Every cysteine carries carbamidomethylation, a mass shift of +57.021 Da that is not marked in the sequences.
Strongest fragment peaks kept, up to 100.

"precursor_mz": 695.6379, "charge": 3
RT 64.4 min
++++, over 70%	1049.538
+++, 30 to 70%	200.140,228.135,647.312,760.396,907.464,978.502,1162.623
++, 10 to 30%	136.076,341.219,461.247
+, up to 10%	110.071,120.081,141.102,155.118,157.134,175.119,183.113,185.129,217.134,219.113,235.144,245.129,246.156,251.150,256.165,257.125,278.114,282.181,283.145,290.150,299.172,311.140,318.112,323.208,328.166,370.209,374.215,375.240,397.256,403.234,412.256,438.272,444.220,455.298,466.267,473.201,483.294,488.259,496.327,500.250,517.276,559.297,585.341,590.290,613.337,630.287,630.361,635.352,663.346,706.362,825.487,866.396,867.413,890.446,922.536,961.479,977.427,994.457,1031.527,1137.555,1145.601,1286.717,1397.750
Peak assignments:
y1 +R: 175.119
y2 +A: 246.156
y5 +GNA: 488.259
y6 +A: 559.297
y7 +F: 706.362
y8 +C: 866.396
y9 +Q: 994.457
b5: 473.201
y9-NH3: 977.427
imm F: 120.081
Interpretation: DGSNVMADMAVQCFAGNAAR [90%]
Chemical formula: C83H133N27O30S3 | Monoisotopic mass: 2083.8874 Da | Mass error: +2.2 ppm | Explained intensity: 5% | Cleavages seen: 8 of 19 | Protein match: Urocanate hydratase (hutU, A0A0B7GRK8) | Observed mass: 2083.892 Da
Looks chimeric with: NIIAAFIGESQAR [z=2] - b2 228.135, b3 341.219, y3 374.215, b4 412.256, y4 461.247, b5 483.294, y5 590.290, b6 630.361, y6 647.312, y7 760.396, y8 907.464, y9 978.502, y10 1049.538, y11 1162.623

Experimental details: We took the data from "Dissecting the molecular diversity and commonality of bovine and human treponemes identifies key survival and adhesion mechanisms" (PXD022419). The sample: organism: Treponema phagedenis; material: cell pellet. Protease for the digest: trypsin. Spectrometer: Q Exactive.